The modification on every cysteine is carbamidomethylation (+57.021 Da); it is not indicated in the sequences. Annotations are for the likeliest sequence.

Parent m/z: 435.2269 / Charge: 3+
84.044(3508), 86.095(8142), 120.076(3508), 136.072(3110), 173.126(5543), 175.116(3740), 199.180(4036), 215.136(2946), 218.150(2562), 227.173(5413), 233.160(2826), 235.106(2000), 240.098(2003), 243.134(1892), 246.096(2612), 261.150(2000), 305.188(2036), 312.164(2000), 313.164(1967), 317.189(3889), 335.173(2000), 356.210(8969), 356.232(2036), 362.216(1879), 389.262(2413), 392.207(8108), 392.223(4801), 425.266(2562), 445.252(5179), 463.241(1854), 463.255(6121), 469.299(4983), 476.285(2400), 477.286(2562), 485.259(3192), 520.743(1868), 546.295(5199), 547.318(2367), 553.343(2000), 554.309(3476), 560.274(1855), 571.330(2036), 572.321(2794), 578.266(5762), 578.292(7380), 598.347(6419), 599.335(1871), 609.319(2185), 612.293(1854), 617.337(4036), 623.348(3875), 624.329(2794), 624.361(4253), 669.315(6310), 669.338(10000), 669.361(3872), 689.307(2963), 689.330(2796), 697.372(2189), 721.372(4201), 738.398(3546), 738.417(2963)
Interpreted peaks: 218.15 -> y2; 305.19 -> y3; 392.21 -> y4; 463.26 -> y5; 227.17 -> b2; 469.30 -> b4; 598.35 -> b5; 560.27 -> y6-H2O; 689.31 -> y7-NH3; 199.18 -> a2; 485.26 -> int LELE; 84.04 -> Imm-E-H2O; 86.10 -> Imm-L/I
ID: LLELEQDASSAK, probability 0.98
Mods: none
Theoretical neutral mass: 1302.6667 Da
Error: -6.0 ppm
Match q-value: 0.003
Neutral mass: 1302.659 Da
Stretches of unproven order: E3-L4, Q6-D7, A11-K12

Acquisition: This one is from Homo sapiens. The sample: material: induced pluripotent stem cells; strain: 32R1-P32. Proteins were digested with trypsin. Instrument used: TripleTOF 5600.